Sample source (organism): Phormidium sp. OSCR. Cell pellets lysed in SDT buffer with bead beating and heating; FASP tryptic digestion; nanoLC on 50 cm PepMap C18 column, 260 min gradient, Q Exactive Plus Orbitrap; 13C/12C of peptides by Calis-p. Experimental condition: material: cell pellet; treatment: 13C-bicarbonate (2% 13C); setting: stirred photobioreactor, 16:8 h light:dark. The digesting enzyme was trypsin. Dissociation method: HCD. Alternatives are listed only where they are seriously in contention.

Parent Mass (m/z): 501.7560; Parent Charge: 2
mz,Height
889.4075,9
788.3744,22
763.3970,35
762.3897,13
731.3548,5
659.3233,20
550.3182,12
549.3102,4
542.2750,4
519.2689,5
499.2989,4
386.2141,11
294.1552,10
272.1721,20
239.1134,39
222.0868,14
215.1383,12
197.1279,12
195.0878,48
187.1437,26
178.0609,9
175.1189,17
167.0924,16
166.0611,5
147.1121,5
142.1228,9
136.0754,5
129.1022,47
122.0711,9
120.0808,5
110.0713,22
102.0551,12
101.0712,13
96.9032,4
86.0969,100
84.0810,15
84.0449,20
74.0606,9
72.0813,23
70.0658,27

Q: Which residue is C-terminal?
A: Residue: arginine (R).

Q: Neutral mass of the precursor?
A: That works out to 1001.497 Da: (m/z − 1.00728) × 2.

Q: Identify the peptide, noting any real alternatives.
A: ITEC[Carbamidomethyl]LNPR - very strong, 99%

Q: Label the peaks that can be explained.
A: 70.07: imm. P, 74.06: imm. T, 84.04: imm. E-H2O, 86.10: imm. L/I, 102.06: imm. E, 175.12: y1, 187.14: a2, 197.13: b2-H2O, 215.14: b2, 272.17: y2, 386.21: y3, 499.30: y4, 659.32: y5, 788.37: y6, 889.41: y7

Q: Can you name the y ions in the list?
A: y1, y2, y3, y4, y5, y6 and y7.

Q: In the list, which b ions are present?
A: b2.

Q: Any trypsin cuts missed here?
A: None.